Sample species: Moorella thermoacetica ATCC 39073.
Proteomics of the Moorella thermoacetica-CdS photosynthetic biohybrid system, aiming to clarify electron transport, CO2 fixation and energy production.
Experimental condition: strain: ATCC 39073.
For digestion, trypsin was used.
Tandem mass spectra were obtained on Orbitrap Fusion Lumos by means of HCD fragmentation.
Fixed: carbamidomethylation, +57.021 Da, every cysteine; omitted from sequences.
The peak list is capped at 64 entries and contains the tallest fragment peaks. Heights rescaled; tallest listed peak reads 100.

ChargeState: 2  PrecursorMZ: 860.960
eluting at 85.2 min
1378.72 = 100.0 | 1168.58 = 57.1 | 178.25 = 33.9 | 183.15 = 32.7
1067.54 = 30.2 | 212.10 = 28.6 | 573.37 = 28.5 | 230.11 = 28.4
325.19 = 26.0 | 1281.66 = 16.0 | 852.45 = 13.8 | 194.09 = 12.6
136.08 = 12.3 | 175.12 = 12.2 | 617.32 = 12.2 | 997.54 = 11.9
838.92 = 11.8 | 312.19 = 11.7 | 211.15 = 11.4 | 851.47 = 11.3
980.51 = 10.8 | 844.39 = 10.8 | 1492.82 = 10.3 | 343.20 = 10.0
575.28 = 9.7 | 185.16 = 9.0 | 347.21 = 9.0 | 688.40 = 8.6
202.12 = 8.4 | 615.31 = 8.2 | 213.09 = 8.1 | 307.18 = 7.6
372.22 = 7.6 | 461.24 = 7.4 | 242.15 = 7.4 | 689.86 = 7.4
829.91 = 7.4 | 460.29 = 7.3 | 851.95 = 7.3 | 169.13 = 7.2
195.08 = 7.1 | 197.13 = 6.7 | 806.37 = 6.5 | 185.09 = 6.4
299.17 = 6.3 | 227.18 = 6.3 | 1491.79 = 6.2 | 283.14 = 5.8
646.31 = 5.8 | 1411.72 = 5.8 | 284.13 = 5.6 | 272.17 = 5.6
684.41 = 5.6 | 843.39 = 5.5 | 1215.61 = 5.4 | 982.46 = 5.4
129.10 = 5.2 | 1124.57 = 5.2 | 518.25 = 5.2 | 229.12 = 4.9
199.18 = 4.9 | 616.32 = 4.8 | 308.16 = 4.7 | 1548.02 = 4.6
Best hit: QTLPITSEYDIITAR
Estimated confidence: 99%
Lower-ranked matches: nothing close
Mods: none; Molecular formula: C76H125N19O26; Calculated mass: 1719.9043 Da; Bond coverage: 12 of 14; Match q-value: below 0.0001; Measured neutral mass: 1719.905 Da; Order not shown by the fragments: Q1-T2, T13-A14
Ion assignments: immonium Y = 136.08 | y1 = 175.12 | internal LP-CO = 183.15 | internal II-CO = 199.18 | a2 = 202.12 | internal LP = 211.15 | b2-H2O = 212.10 | b2-NH3 = 213.09 | internal II = 227.18 | internal DI = 229.12 | b2 = 230.11 | internal TLP = 312.19 | b3-H2O = 325.19 | b3 = 343.20 | y3 = 347.21 | y4 = 460.29 | y5 = 573.37 | y6 = 688.40 | y12++ = 689.86 | y7 = 851.47 | parent-H2O++ = 851.95 | parent-NH3++ = 852.45 | y8 = 980.51 | y9 = 1067.54 | y10 = 1168.58 | y11 = 1281.66 | y12 = 1378.72 | y13 = 1491.79